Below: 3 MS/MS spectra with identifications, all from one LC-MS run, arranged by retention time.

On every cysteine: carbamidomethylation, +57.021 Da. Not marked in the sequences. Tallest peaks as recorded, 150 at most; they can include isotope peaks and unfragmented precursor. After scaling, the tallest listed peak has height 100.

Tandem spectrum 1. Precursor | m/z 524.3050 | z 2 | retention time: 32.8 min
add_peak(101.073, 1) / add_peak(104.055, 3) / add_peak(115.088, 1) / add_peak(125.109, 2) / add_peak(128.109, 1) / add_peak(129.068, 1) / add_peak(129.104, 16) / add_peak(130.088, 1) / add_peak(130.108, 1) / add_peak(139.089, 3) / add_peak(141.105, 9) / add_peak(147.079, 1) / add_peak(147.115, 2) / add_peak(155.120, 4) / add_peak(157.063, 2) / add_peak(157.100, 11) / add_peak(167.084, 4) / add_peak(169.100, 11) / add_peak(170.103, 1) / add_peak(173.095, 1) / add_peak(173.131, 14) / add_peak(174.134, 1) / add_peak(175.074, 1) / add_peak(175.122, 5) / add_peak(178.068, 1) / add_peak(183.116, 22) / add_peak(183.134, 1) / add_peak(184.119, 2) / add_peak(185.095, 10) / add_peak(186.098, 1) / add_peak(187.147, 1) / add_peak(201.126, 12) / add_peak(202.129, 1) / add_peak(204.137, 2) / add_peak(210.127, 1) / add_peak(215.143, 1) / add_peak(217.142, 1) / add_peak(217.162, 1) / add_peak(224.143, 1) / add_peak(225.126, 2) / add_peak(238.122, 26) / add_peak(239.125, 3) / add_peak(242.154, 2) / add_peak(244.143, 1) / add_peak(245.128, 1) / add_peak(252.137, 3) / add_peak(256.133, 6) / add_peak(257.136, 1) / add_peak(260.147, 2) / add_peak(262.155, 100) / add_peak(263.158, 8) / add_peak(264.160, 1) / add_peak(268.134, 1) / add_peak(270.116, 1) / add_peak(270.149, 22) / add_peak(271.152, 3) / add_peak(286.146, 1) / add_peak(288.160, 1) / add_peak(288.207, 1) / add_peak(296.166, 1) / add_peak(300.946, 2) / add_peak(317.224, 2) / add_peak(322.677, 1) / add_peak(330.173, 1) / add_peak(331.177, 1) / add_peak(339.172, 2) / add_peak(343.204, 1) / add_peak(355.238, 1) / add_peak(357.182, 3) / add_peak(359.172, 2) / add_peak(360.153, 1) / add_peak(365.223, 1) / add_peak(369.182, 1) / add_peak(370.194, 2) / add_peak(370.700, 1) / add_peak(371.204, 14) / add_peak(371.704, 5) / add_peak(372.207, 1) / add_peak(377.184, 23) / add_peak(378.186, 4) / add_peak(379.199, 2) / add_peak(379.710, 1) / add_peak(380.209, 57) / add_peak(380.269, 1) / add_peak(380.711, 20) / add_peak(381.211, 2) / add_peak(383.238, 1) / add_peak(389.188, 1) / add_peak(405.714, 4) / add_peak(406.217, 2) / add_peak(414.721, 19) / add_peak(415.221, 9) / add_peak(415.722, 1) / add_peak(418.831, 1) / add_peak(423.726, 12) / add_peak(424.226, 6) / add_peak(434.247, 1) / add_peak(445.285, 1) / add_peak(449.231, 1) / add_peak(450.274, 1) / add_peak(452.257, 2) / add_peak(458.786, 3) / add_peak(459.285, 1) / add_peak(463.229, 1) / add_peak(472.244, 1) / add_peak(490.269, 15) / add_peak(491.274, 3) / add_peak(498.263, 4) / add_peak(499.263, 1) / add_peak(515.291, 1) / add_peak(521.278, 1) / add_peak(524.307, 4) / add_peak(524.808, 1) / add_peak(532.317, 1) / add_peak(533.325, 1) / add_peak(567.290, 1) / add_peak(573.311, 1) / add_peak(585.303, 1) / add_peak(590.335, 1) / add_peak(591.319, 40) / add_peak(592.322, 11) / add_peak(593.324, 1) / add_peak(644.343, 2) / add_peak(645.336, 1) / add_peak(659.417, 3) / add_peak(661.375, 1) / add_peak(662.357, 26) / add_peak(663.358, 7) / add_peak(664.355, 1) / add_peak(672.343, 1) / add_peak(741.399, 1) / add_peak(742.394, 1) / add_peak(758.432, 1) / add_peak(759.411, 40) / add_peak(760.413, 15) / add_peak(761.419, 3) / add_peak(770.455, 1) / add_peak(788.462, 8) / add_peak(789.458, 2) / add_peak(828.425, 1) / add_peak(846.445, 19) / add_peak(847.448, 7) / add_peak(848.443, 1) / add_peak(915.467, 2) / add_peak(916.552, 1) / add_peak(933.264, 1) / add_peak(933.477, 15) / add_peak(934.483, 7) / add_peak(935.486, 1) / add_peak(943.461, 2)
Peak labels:
  147.115 y(1) +K
  204.137 y(2) +G
  317.224 y(3) +L
  445.285 y(4) +Q
  659.417 y(6) +TL
  788.462 y(7) +E
  916.552 y(8) +K
  458.786 y(8)^2
  260.147 b(2) +MK
  389.188 b(3) +E
  129.104 y(1)-H2O
  130.088 y(1)-NH3
  770.455 y(7)-H2O
  450.274 y(8)-NH3^2
  524.307 prec^2
  101.073 imm(Q)
  104.055 imm(M)
  130.108 y(1)-H2O M+1
  459.285 y(8)^2 M+1
  524.808 prec^2 M+1
Leading candidate: MKETLQLGK
Certainty: 90%
Alternative assignments: none found
Organism: Carnobacterium divergens

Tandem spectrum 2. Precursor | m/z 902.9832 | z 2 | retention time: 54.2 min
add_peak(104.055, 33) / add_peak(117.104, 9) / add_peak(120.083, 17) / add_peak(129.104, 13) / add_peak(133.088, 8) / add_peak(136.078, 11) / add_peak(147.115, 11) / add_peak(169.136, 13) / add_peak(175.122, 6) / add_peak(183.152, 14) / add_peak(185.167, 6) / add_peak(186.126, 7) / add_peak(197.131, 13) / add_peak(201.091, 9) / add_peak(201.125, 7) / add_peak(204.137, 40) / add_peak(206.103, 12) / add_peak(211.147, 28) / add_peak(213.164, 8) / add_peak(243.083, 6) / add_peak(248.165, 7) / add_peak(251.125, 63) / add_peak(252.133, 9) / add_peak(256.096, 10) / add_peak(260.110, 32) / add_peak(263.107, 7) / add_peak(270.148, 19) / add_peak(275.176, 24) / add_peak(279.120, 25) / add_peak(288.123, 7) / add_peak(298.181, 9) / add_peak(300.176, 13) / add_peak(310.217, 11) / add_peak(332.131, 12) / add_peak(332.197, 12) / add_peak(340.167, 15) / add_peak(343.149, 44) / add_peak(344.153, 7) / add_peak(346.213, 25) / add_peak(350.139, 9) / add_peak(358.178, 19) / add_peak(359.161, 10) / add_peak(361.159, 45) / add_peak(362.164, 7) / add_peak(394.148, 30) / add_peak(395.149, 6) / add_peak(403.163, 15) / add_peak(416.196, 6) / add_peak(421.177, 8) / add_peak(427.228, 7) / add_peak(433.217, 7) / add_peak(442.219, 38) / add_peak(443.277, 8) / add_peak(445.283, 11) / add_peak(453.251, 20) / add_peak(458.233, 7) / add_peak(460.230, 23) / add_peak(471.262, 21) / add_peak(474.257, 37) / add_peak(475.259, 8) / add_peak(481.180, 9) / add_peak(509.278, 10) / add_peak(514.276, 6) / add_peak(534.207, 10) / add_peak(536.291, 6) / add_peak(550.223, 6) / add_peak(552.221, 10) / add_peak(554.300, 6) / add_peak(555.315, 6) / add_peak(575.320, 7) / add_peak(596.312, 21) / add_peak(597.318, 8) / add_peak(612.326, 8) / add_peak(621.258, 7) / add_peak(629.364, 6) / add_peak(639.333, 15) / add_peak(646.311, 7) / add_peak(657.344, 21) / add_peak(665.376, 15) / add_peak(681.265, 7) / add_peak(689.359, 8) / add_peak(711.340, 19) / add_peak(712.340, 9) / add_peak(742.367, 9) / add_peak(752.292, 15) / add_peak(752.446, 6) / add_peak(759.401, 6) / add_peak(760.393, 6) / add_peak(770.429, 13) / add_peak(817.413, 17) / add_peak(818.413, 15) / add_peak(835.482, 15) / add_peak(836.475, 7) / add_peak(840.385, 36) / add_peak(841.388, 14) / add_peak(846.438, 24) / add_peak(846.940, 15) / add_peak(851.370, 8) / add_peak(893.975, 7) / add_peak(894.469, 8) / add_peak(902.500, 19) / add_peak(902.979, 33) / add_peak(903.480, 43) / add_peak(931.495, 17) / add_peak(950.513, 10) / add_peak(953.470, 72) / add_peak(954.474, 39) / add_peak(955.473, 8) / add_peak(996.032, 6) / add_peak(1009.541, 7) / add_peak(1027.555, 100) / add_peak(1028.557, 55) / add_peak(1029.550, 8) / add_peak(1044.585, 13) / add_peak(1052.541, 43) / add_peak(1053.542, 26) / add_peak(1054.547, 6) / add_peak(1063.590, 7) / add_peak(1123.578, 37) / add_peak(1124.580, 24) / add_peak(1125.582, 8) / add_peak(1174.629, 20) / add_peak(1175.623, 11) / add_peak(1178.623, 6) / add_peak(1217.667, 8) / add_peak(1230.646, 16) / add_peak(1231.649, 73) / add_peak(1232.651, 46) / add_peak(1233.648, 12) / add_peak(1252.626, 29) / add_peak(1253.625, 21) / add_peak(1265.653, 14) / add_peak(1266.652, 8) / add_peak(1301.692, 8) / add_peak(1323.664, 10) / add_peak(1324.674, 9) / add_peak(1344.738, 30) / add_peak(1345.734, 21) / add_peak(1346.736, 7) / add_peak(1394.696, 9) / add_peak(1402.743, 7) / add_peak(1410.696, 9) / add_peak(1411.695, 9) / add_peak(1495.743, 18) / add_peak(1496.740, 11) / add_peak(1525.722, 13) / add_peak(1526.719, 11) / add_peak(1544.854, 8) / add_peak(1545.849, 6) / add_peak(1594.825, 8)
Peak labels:
  147.115 y(1) +K
  204.137 y(2) +G
  332.197 y(3) +Q
  445.283 y(4) +L
  665.376 y(6) +GY
  835.482 y(8) +GL
  950.513 y(9) +D
  1063.590 y(10) +L
  1178.623 y(11) +D
  1265.653 y(12) +S
  1394.696 y(13) +E
  1495.743 y(14) +T
  1594.825 y(15) +V
  846.438 y(16)^2 +P
  211.147 b(2) +IP
  310.217 b(3) +V
  742.367 b(7)
  129.104 y(1)-H2O
  186.126 y(2)-H2O
  183.152 a(2)
  893.975 prec-H2O^2
  902.979 prec^2
  136.078 imm(Y)
  846.940 y(16)^2 M+1
  894.469 prec-H2O^2 M+1
  903.480 prec^2 M+1
  1266.652 y(12) M+1
  1496.740 y(14) M+1
Leading candidate: IPVTESDLDGLGYLQGK
Certainty: 90%
Alternative assignments: VCTVIGFPLGANTPETK selected as M+1 (5%)
Organism: Carnobacterium divergens
Further peaks fit a co-eluting peptide: MFDSAEAVIEDSYAAGK [z=2] - y(3) 275.176, b(2) 279.120, y(4) 346.213, b(3) 394.148, b(4) 481.180, y(5) 509.278, b(5) 552.221, y(6) 596.312, b(6) 681.265, y(7) 711.340, y(8) 840.385, b(8) 851.370, y(9) 953.470, y(10) 1052.541, y(11) 1123.578, y(12) 1252.626, y(13) 1323.664, y(14) 1410.696, y(15) 1525.722

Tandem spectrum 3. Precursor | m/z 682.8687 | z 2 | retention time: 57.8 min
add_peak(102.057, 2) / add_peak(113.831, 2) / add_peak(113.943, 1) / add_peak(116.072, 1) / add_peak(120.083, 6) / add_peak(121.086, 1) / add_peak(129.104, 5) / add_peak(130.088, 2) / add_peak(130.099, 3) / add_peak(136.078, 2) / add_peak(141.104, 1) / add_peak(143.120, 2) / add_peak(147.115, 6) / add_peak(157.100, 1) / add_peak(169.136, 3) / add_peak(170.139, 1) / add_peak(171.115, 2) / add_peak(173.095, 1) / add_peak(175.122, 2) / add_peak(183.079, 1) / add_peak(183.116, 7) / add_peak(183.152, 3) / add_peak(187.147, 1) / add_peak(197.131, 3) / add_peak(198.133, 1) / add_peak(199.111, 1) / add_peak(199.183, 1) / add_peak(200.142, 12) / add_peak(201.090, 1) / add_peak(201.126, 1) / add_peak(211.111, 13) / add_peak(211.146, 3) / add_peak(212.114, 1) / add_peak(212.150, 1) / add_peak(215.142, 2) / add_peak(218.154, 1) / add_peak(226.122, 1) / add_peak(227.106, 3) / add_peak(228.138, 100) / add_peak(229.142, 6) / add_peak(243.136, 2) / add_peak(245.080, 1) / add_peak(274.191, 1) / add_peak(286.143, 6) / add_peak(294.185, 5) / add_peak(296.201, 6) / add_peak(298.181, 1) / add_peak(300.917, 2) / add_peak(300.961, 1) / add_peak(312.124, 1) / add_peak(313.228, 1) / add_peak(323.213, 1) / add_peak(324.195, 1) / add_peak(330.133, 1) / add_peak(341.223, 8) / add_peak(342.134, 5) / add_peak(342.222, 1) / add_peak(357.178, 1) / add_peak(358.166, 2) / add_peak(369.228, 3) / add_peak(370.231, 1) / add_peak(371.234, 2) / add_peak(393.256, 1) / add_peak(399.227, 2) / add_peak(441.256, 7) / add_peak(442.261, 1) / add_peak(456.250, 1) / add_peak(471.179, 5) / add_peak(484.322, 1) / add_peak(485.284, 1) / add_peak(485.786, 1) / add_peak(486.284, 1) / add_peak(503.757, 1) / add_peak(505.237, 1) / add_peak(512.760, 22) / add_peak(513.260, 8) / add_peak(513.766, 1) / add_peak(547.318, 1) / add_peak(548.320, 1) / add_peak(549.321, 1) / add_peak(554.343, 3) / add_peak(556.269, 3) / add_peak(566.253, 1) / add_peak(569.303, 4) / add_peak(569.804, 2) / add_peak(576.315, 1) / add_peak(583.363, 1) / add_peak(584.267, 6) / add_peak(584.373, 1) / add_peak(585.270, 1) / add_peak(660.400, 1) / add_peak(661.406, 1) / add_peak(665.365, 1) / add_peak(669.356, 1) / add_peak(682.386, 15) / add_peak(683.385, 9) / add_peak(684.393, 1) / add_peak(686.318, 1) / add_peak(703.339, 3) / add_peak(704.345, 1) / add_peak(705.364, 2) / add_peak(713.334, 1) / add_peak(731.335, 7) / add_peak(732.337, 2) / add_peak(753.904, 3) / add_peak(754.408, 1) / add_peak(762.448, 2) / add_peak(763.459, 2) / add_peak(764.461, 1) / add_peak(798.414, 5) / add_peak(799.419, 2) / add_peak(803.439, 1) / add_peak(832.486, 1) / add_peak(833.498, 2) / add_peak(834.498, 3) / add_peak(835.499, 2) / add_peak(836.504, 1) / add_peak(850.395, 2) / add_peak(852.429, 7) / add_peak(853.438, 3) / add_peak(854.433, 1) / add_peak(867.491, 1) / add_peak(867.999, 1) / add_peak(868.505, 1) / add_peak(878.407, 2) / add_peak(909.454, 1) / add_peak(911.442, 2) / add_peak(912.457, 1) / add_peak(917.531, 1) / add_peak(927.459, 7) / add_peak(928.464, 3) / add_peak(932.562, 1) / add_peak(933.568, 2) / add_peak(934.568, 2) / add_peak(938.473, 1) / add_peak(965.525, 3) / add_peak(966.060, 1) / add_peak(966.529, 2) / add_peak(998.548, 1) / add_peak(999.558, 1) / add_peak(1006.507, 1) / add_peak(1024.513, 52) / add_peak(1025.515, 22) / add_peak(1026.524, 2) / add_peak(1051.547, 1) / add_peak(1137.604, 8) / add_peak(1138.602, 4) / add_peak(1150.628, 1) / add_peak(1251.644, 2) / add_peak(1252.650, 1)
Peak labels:
  147.115 y(1) +K
  294.185 y(2) +F
  441.256 y(3) +F
  554.343 y(4) +L
  798.414 y(6) +DE
  927.459 y(7) +E
  1024.513 y(8) +P
  512.760 y(8)^2
  1137.604 y(9) +L
  569.303 y(9)^2
  1251.644 y(10) +N
  228.138 b(2) +LN
  341.223 b(3) +L
  129.104 y(1)-H2O
  130.088 y(1)-NH3
  909.454 y(7)-H2O
  1006.507 y(8)-H2O
  503.757 y(8)-H2O^2
  211.111 b(2)-NH3
  323.213 b(3)-H2O
  324.195 b(3)-NH3
  200.142 a(2)
  313.228 a(3)
  183.152 int LP-CO
  199.111 int PE-CO
  211.146 int LP
  215.142 int EL-CO
  227.106 int PE
  243.136 int EL
  245.080 int ED
  342.134 int PED
  358.166 int DEL
  471.179 int PEDE
  505.237 int DELF
  584.267 int PEDEL
  731.335 int PEDELF
  102.057 imm(E)
  120.083 imm(F)
  121.086 imm(F) M+1
  212.114 b(2)-NH3 M+1
  212.150 int LP M+1
  229.142 b(2) M+1
  442.261 y(3) M+1
  513.260 y(8)^2 M+1
  513.766 y(8)^2 M+2
  569.804 y(9)^2 M+1
  585.270 int PEDEL M+1
  732.337 int PEDELF M+1
  1025.515 y(8) M+1
  1026.524 y(8) M+2
  1138.602 y(9) M+1
  1252.650 y(10) M+1
Leading candidate: LNLPEDELFFK
Certainty: 99%
Alternative assignments: none found
Further peaks fit a co-eluting peptide: LGFGVTHSEGLFDVTIPPR [z=3] - b(2) 171.115, y(1) 175.122, y(3) 369.228, y(5) 583.363, b(8) 799.419, b(9) 928.464

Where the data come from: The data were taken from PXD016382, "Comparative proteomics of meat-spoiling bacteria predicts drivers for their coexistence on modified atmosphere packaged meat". Sample conditions: material: bacterial cells; medium: meat simulation medium; time: exponential growth phase. Proteins were proteolysed with trypsin. Run on Q Exactive HF-X, fragmented with HCD.